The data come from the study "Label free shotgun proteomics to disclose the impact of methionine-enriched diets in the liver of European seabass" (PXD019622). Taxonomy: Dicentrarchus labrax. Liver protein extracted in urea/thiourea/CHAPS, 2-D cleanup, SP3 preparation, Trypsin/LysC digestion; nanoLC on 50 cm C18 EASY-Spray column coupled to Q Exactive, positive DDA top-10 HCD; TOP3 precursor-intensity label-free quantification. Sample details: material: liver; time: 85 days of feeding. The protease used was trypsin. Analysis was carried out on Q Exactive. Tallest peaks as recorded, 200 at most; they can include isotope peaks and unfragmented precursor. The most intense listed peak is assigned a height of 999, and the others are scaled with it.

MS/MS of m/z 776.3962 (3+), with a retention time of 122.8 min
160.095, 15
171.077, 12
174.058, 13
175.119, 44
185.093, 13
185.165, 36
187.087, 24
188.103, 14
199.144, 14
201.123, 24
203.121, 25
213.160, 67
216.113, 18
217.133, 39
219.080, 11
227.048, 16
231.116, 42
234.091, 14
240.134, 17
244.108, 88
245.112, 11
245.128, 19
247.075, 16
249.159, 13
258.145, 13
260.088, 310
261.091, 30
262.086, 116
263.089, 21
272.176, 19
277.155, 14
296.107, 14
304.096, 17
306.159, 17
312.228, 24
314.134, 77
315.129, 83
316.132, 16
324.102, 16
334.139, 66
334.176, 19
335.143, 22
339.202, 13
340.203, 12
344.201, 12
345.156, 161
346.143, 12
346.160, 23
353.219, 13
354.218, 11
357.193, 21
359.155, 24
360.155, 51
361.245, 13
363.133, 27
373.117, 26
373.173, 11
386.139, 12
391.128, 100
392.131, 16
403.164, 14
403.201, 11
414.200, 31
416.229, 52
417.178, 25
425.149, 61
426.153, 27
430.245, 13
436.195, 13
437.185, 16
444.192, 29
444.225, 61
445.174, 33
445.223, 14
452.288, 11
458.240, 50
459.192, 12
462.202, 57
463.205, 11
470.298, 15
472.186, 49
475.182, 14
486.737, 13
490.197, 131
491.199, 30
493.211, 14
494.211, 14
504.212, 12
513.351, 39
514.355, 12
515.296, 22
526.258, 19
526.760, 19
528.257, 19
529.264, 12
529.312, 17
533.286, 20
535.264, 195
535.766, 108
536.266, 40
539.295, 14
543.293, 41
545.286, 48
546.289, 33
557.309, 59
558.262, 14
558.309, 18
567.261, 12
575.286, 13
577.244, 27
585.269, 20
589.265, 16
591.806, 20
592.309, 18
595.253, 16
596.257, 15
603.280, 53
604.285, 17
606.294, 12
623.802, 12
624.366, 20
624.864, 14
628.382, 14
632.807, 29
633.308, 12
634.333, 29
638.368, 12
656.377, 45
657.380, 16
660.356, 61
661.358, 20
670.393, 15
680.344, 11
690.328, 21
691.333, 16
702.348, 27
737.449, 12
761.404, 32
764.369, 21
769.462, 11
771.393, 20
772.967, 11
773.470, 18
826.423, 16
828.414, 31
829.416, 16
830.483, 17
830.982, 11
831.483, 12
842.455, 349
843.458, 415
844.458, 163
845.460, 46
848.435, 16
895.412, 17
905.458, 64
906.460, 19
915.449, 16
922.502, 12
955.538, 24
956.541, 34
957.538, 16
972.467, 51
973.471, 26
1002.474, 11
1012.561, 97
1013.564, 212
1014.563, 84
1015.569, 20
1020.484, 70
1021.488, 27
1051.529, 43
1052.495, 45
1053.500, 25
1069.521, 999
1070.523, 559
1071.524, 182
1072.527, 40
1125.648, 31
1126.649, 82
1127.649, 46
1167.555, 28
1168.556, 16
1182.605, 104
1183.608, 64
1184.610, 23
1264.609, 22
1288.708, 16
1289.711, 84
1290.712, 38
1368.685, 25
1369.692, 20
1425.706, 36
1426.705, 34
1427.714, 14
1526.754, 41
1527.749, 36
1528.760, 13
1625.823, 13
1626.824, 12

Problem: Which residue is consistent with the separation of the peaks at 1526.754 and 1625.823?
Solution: Gap 99.069: valine (V), residue mass 99.068.

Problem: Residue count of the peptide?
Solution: Residues: 22.

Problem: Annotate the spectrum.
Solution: 175.119 y1 +R, 306.159 y2 +M, 533.286 y4 +NI, 634.333 y5 +T, 771.393 y6 +H, 828.414 y7 +G, 915.449 y8 +S, 972.467 y9 +G, 486.737 y9(2+), 1069.521 y10 +P, 535.264 y10(2+), 1182.605 y11 +I, 591.806 y11(2+), 1368.685 y12 +W, 1425.706 y13 +G, 1526.754 y14 +T, 1625.823 y15 +V, 260.088 b3 +SGD, 391.128 b4 +M, 490.197 b5 +V, 603.280 b6 +I, 702.348 b7 +V, 1052.495 y10-NH3, 526.258 y10-H2O(2+), 373.117 b4-H2O, 472.186 b5-H2O, 585.269 b6-H2O, 363.133 a4, 462.202 a5, 575.286 a6, 185.165 internal VI-CO, 199.144 internal VV, 201.123 internal VT, 203.121 internal MV-CO, 213.160 internal VI, 216.113 internal GW-CO, 219.080 internal DM-CO, 231.116 internal MV, 240.134 internal VTG-H2O, 244.108 internal GW, 247.075 internal DM, 258.145 internal VTG, 304.096 internal GDM, 312.228 internal VIV, 344.201 internal MVI, 345.156 internal TGW, 346.143 internal DMV, 357.193 internal GWI, 403.164 internal GDMV, 436.195 internal PGSGH, 444.225 internal VTGW, 458.240 internal TGWI, 245.112 internal GW M+1, 261.091 b3 M+1, 346.160 internal TGW M+1, 392.131 b4 M+1, 463.205 a5 M+1, 491.199 b5 M+1, 526.760 y10-H2O(2+) M+1, 535.766 y10(2+) M+1, 536.266 y10(2+) M+2, 592.309 y11(2+) M+1, 604.285 b6 M+1, 829.416 y7 M+1, 973.471 y9 M+1, 1053.500 y10-NH3 M+1, 1070.523 y10 M+1, 1071.524 y10 M+2, 1072.527 y10 M+3, 1183.608 y11 M+1, 1184.610 y11 M+2, 1369.692 y12 M+1, 1426.705 y13 M+1, 1427.714 y13 M+2, 1527.749 y14 M+1, 1528.760 y14 M+2, 1626.824 y15 M+1

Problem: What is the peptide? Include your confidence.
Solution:
* SGDMVIVVTGWIPGSGHTNIMR: 99%
Probable second peptide in the scan: TC(+57.02)YLGLPSLPC(+57.02)LR (2+, m/z 775.40): 262.086 b2, 425.149 b3, 545.286 y4, 595.253 b5, 842.455 y7, 955.538 y8, 1012.561 y9, 1125.648 y10, 1288.708 y11